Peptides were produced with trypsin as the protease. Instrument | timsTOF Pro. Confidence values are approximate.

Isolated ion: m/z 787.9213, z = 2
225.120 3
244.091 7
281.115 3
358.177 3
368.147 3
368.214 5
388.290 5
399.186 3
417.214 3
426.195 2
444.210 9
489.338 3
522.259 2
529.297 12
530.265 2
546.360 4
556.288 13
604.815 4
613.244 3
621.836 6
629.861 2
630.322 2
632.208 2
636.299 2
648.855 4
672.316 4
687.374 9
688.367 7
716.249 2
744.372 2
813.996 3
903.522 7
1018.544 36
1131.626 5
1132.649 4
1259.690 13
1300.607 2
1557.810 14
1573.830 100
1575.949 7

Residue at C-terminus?
Lysine, written K.

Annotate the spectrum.
388.290	y(3)
426.195	b(4)-H2O
444.210	b(4)
489.338	y(4)
546.360	y(5)
621.836	y(11)-NH3^2
672.316	b(6)
903.522	y(8)
1018.544	y(9)
1131.626	y(10)
1259.690	y(11)
1300.607	b(12)

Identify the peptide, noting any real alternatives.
{"SLDQLN[Deamidated]DELGTLKK": "high, 99%"}

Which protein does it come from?
Large ribosomal subunit protein uL29 (rpmC, Q57CR6), residues 10 to 23.

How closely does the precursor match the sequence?
Against the calculated m/z of 787.9172, the error is +5.2 ppm.